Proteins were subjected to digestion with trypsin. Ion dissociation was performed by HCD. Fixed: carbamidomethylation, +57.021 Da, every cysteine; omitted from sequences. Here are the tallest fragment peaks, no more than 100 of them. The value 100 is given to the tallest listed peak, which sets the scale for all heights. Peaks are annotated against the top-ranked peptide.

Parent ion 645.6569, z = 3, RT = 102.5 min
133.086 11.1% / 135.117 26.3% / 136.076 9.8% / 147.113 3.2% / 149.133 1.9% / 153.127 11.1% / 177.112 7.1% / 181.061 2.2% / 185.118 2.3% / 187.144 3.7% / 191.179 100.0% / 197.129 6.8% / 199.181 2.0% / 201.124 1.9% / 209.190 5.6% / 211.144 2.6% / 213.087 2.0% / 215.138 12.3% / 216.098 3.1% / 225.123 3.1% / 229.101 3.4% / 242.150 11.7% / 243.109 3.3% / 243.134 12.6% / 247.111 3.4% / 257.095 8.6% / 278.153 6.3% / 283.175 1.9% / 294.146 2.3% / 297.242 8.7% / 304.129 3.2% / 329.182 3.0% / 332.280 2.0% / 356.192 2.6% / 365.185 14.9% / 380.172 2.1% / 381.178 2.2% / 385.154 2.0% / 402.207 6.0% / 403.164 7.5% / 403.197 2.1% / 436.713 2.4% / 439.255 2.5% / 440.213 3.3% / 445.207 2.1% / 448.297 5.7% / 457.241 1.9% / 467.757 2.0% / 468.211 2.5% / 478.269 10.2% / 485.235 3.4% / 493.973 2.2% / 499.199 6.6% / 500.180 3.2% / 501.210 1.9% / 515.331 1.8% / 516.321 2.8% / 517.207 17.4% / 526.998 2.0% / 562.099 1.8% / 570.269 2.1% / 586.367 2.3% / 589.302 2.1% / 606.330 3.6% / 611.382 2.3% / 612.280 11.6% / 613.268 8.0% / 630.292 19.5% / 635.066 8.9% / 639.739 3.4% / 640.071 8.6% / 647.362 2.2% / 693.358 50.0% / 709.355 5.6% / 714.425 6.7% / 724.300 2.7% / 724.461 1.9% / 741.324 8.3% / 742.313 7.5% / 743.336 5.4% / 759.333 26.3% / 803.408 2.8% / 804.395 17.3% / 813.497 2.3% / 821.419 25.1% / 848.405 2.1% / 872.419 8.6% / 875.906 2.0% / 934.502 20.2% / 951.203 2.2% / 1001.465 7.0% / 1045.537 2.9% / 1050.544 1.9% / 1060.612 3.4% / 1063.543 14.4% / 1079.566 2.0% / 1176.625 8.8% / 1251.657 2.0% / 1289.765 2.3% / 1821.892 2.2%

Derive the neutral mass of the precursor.
1933.949 Da, which is the difference m/z − 1.00728 multiplied by 3.

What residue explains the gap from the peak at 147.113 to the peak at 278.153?
The interval measures 131.040 and matches methionine (M), residue mass 131.040.

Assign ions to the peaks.
y6: 693.358
b6: 759.333
y7: 821.419
y8: 934.502
b5: 630.292
b4: 517.207
y7-NH3: 804.395
y3: 365.185
y9: 1063.543
int. LE: 243.134
int. LE-CO: 215.138
int. LQ: 242.150
b5-H2O: 612.280
y4: 478.269
y10: 1176.625
b7: 872.419
b2-H2O: 257.095
b6-H2O: 741.324
b5-NH3: 613.268
b6-NH3: 742.313
b3: 403.164
b8: 1001.465
b4-H2O: 499.199
y2: 278.153
y7-H2O(2+): 402.207
y5: 606.330
int. QNLE: 485.235
a2: 247.111
int. QN: 243.109
b4-NH3: 500.180
y1: 147.113
int. LE-H2O: 225.123
int. QS: 216.098
int. LQS: 329.182
y9-H2O: 1045.537
y7-H2O: 803.408
int. QNL: 356.192
y5-NH3: 589.302
b3-H2O: 385.154
y8(2+): 467.757
int. LS: 201.124
int. LQSQ: 457.241

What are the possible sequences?
[+42.0106]-TMQNLEIELQSQLSMK (confidence 99%)